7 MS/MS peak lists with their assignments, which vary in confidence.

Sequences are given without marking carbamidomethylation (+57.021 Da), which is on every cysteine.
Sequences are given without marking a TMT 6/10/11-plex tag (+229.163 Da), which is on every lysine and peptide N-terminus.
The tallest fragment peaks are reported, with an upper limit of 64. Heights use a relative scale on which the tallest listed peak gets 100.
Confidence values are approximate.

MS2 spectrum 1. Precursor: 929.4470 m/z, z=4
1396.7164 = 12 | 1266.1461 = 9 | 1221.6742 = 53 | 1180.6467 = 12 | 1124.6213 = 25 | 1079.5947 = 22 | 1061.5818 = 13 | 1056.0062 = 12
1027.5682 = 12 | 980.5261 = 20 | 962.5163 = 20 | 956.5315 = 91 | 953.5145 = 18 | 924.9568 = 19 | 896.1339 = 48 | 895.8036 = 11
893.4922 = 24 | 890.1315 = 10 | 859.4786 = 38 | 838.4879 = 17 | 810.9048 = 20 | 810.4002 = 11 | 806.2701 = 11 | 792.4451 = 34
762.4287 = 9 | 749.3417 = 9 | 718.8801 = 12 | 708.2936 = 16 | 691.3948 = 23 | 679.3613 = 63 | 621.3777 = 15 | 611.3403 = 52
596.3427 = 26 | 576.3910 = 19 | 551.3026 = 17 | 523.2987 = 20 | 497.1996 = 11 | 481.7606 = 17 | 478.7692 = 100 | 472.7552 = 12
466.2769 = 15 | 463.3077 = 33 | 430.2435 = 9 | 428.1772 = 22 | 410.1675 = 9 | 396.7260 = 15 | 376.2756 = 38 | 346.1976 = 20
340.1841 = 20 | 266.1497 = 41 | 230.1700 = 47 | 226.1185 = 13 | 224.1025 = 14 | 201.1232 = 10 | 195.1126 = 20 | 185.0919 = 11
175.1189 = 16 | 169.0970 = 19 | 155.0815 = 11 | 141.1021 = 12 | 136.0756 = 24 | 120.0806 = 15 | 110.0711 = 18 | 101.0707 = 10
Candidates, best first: {"SSFQITSVTTDYEGPGS[+79.9663]PGASDPPAPPAPAGPPPR": "70%", "SSFQITSVTTDY[+79.9663]EGPGSPGASDPPAPPAPAGPPPR": "20%", "SSFQITSVTTDYEGPGSPGAS[+79.9663]DPPAPPAPAGPPPR": "10%"}
Too few site-determining ions to place the modification firmly.
Protein's organism: Rattus norvegicus
Assignments (top candidate):
101.0707	immonium Q
120.0806	immonium F
136.0756	immonium Y
141.1021	internal PA-CO
155.0815	internal GP
169.0970	internal PA
175.1189	y1
195.1126	internal PP
201.1232	internal VT
226.1185	internal PGA
230.1700	whole tag
266.1497	internal PPA
346.1976	y7^2
428.1772	internal PGASD
430.2435	y9^2
466.2769	y4
478.7692	y10^2
523.2987	y5
551.3026	b3
611.3403	y13^2
679.3613	b4
691.3948	y7
762.4287	y8
792.4451	b5
859.4786	y9
893.4922	b6
956.5315	y10
962.5163	b7-H2O
980.5261	b7
1027.5682	y11
1061.5818	b8-H2O
1079.5947	b8
1124.6213	y12
1180.6467	b9
1221.6742	y13
1396.7164	b11

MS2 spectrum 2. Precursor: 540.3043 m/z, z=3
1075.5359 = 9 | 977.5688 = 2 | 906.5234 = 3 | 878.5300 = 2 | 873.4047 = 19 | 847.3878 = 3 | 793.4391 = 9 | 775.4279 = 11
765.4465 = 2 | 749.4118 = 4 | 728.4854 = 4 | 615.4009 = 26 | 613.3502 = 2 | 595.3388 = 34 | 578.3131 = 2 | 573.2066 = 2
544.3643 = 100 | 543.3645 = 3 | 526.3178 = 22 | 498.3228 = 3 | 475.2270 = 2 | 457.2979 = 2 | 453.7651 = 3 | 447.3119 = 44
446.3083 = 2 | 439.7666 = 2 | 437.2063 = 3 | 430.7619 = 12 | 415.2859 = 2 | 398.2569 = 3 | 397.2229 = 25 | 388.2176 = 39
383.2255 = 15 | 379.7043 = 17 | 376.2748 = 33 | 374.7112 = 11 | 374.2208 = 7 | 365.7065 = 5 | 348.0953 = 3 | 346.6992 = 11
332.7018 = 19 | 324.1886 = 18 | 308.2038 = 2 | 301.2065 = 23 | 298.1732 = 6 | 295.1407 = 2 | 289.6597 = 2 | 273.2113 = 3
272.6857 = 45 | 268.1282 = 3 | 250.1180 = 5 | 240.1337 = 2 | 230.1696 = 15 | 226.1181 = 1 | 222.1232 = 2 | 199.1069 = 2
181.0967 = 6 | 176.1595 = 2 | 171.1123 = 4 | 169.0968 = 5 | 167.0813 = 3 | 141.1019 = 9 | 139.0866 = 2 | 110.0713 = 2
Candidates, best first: {"APQS[+79.9663]PTLAPAK": "99%"}
PTMs: phosphorylation on S4
Calculated monoisotopic mass: 1617.8897 Da
Explained intensity: 65%
Protein's organism: Rattus norvegicus
Assignments:
141.1019	internal AP-CO
169.0968	internal AP
171.1123	internal PT-CO
181.0967	internal PT-H2O
199.1069	internal PT
226.1181	internal PQ
230.1696	whole tag
240.1337	internal APA
272.6857	y3^2
273.2113	a1
301.2065	b1
308.2038	y4^2
376.2748	y1
383.2255	internal PTLA
398.2569	b2
447.3119	y2
498.3228	a3
526.3178	b3
544.3643	y3
595.3388	b4-H3PO4
615.4009	y4
728.4854	y5
793.4391	b6-H3PO4
873.4047	b6-H2O
906.5234	b7-H3PO4
1075.5359	b8

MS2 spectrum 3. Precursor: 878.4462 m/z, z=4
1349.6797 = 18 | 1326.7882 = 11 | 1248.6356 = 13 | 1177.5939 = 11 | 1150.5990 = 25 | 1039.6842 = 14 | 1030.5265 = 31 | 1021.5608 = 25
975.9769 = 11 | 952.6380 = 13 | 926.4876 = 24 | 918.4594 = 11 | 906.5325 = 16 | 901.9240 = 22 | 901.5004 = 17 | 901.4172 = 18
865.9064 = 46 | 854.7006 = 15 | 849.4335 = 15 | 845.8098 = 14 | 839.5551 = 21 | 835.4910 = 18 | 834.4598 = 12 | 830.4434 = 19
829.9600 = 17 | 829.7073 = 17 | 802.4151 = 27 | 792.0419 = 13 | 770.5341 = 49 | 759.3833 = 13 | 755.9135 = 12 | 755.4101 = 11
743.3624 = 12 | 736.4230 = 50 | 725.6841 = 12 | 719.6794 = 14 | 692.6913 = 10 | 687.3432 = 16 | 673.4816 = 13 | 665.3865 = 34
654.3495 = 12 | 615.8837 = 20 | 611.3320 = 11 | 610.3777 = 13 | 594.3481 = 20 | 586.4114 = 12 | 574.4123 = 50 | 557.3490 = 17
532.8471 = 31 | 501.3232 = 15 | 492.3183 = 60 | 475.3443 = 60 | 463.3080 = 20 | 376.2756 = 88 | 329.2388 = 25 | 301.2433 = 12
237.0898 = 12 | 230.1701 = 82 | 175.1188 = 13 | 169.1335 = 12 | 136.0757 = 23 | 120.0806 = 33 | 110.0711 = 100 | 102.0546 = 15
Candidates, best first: {"VLDKS[+79.9663]PCPGDLDGGHSAESIS[+79.9663]PVVVK": "99%"}
PTMs: phosphorylation on S5 and phosphorylation on S21
Calculated monoisotopic mass: 3509.7487 Da
Explained intensity: 45%
Protein's organism: Rattus norvegicus
Assignments:
102.0546	immonium E
110.0711	immonium H
230.1701	whole tag
301.2433	a1
329.2388	b1
376.2756	y1
475.3443	y2
492.3183	b5-H3PO4^2
557.3490	b3
574.4123	y3
673.4816	y4
755.4101	b10-H3PO4^2
755.9135	b10-H3PO4^2+i
770.5341	y5
792.0419	b18^3
839.5551	y6-H3PO4
918.4594	b12^2
926.4876	b14-H3PO4^2
952.6380	y7-H3PO4
1326.7882	y11-H3PO4

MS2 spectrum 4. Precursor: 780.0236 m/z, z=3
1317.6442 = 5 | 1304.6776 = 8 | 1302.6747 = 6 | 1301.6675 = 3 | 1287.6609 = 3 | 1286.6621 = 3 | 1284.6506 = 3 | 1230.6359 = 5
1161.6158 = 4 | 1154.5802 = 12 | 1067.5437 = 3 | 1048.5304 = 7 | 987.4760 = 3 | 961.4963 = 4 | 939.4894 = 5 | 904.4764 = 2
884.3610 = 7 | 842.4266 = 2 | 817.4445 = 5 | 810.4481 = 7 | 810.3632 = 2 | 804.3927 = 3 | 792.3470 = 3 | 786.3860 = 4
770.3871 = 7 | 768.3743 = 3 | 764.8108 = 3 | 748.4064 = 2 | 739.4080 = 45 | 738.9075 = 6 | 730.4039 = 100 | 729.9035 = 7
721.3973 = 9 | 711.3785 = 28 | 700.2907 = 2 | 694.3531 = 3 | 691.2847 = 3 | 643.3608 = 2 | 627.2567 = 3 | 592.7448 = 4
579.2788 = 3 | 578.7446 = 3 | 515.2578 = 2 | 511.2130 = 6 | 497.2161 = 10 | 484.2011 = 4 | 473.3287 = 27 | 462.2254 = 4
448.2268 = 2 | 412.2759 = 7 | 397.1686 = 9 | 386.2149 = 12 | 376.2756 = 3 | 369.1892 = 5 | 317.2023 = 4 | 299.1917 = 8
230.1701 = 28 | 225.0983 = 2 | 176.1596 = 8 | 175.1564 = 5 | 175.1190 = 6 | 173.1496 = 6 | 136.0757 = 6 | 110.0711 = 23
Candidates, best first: {"SS[+79.9663]PSTDHYSQEVPVEPNR": "65%", "S[+79.9663]SPSTDHYSQEVPVEPNR": "30%"}
Too few site-determining ions to place the modification firmly.
Protein's organism: Rattus norvegicus
Assignments (top candidate):
110.0711	immonium H
136.0757	immonium Y
175.1190	y1
230.1701	whole tag
317.2023	b1
369.1892	y3-NH3
386.2149	y3
462.2254	b7-H3PO4^2
484.2011	b2
511.2130	b7^2
515.2578	y4
592.7448	b8^2
627.2567	b9-H2O^2
691.2847	b10-H2O^2
694.3531	y6-NH3
700.2907	b10^2
711.3785	y6
764.8108	b11^2
786.3860	b6-H3PO4
810.4481	y7
884.3610	b6
939.4894	y8
1067.5437	y9
1154.5802	y10
1317.6442	y11

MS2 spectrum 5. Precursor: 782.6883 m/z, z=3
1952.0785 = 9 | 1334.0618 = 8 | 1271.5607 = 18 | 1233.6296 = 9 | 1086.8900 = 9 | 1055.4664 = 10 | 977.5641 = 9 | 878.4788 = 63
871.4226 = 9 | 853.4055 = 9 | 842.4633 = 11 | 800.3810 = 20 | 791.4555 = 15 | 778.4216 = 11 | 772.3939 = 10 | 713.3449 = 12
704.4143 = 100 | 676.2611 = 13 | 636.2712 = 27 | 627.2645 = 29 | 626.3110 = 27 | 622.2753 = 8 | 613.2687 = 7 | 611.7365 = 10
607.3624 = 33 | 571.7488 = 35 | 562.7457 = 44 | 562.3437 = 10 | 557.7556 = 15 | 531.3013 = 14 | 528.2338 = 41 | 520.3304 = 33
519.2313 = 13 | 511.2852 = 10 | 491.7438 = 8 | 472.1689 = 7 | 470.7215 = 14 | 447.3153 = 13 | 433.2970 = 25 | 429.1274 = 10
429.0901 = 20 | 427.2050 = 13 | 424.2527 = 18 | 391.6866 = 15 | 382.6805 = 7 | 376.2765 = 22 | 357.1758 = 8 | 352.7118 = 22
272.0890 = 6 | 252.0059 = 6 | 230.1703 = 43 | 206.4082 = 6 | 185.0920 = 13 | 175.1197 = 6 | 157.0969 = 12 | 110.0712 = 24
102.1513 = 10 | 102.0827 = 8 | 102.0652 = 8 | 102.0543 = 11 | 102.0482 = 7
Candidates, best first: {"GHSDSS[+79.9663]ASDSEVSSPSSGK": "60%", "GHSDSSAS[+79.9663]DSEVSSPSSGK": "40%"}
Too few site-determining ions to place the modification firmly.
Protein's organism: Rattus norvegicus
Assignments (top candidate):
102.0543	immonium E
110.0712	immonium H
157.0969	internal SP-CO
185.0920	internal SP
230.1703	whole tag
352.7118	y5^2
357.1758	b5^2
376.2765	y1
391.6866	b6-H3PO4^2
424.2527	b2
427.2050	b7-H3PO4^2
433.2970	y2
470.7215	b8-H3PO4^2
511.2852	b3
520.3304	y3
528.2338	b9-H3PO4^2
571.7488	b10-H3PO4^2
607.3624	y4
611.7365	b10-H2O^2
626.3110	b4
636.2712	b11-H3PO4^2
676.2611	b11-H2O^2
704.4143	y5
713.3449	b5
791.4555	y6
853.4055	b7-H3PO4
878.4788	y7
1055.4664	b9-H3PO4

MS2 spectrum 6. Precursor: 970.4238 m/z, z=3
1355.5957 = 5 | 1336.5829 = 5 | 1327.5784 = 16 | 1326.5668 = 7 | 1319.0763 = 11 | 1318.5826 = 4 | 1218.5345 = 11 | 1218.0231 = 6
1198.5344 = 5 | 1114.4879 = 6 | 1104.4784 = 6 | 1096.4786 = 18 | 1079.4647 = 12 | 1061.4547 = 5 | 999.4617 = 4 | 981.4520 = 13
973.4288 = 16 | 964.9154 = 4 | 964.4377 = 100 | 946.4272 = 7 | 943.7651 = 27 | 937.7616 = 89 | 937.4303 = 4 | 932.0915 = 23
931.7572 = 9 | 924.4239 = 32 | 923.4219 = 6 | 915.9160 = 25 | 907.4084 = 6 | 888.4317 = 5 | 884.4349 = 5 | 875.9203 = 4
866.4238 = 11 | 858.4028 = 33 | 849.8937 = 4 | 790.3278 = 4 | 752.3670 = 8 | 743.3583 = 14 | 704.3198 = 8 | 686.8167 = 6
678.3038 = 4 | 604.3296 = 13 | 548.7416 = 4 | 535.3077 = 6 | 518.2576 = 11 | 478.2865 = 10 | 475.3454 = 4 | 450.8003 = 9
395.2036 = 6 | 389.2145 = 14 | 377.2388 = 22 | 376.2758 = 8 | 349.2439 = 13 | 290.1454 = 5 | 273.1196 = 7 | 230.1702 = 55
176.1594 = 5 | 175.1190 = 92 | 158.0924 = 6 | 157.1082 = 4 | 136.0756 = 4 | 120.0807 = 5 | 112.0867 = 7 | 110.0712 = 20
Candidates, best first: {"FTGS[+79.9663]FDDDTELHRDPYGEEVDR": "99%"}
PTMs: phosphorylation on S4
Calculated monoisotopic mass: 2908.2392 Da
Explained intensity: 76%
Assignments:
110.0712	immonium H
112.0867	immonium R-NH3
120.0807	immonium F
136.0756	immonium Y
157.1082	y1-H2O
158.0924	y1-NH3
175.1190	y1
230.1702	whole tag
273.1196	y2-NH3
290.1454	y2
349.2439	a1
377.2388	b1
389.2145	y3
478.2865	b2
518.2576	y4
535.3077	b3
604.3296	b4-H3PO4
678.3038	y11-NH3^2
686.8167	y11^2
704.3198	y6
743.3583	y12^2
849.8937	y14-NH3^2
858.4028	y14^2
866.4238	b6-H3PO4
907.4084	y15-NH3^2
924.4239	b14-H3PO4^2
937.7616	prec-H3PO4^3
946.4272	y8-H2O
964.4377	y8
981.4520	b7-H3PO4
1061.4547	y9-H2O
1079.4647	y9
1096.4786	b8-H3PO4
1104.4784	y18^2
1218.0231	y21-H3PO4^2
1218.5345	y10-NH3
1319.0763	b21-H3PO4^2
1326.5668	b10-H3PO4
1355.5957	y11-NH3

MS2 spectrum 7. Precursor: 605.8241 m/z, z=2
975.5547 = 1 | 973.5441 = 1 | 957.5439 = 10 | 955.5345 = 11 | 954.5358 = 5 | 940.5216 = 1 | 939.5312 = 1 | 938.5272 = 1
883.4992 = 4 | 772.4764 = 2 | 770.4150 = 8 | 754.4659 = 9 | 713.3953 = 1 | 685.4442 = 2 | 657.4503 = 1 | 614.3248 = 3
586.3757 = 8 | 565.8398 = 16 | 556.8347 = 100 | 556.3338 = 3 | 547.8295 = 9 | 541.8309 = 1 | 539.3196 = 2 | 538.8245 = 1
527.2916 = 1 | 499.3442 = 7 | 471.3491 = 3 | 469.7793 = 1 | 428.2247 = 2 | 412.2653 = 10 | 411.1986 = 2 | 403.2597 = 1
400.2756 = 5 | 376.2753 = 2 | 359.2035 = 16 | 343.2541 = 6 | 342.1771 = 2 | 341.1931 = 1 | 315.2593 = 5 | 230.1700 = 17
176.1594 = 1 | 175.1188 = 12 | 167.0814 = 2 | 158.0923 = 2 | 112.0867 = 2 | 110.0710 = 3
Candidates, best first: {"LGVSVS[+79.9663]PSR": "98%"}
PTMs: phosphorylation on S6
Calculated monoisotopic mass: 1209.6321 Da
Explained intensity: 70%
Protein's organism: Rattus norvegicus
Assignments:
112.0867	immonium R-NH3
158.0923	y1-NH3
175.1188	y1
230.1700	whole tag
315.2593	a1
341.1931	y3-H2O
342.1771	y3-NH3
343.2541	b1
359.2035	y3
400.2756	b2
428.2247	y4-H3PO4
471.3491	a3
499.3442	b3
527.2916	y5-H3PO4
556.8347	prec-H3PO4^2
586.3757	b4
614.3248	y6-H3PO4
657.4503	a5
685.4442	b5
713.3953	y7-H3PO4
754.4659	b6-H3PO4
770.4150	y8-H3PO4

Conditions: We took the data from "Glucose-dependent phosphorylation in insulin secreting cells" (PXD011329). Derived from Rattus norvegicus. Peptides were produced with trypsin as the protease. The spectra were recorded on LTQ Orbitrap Elite.